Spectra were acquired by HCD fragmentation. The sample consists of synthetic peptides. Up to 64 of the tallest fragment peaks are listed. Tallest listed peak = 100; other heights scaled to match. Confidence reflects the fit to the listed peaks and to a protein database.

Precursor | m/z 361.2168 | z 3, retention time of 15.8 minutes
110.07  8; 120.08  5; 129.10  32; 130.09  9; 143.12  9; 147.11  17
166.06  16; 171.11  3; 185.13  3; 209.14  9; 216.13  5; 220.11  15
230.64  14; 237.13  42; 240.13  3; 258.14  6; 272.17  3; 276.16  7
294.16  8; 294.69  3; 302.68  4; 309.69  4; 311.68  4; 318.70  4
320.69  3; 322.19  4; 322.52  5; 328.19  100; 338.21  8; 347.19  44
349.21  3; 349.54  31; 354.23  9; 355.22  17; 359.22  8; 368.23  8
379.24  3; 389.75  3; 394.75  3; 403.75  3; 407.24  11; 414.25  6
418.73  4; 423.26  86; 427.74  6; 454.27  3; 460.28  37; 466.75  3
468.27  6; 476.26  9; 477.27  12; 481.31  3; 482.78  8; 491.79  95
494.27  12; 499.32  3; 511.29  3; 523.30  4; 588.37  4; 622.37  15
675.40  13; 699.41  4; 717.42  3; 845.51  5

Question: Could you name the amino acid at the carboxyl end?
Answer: K (lysine).

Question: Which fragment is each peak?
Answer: 110.07 imm H, 129.10 y1-H2O, 130.09 y1-NH3, 143.12 internal-GL-CO, 147.11 y1, 171.11 internal-GL, 185.13 internal-IA, 209.14 a2, 216.13 internal-SK, 230.64 y4++, 237.13 b2, 258.14 y2-H2O, 276.16 y2, 294.16 b3, 294.69 y5++, 302.68 b6-H2O++, 311.68 b6++, 328.19 y9+++, 338.21 y6++, 347.19 y3, 355.22 parent-H2O+++, 359.22 b7-H2O++, 368.23 b7++, 379.24 a4, 394.75 y7++, 403.75 b8++, 407.24 b4, 414.25 y8-H2O++, 423.26 y8++, 460.28 y4, 468.27 b9++, 476.26 b5-H2O, 482.78 y9-H2O++, 491.79 y9++, 494.27 b5, 588.37 y5, 622.37 b6, 675.40 y6, 845.51 y8

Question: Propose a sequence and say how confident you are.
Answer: VHGLSKIAEK (99%)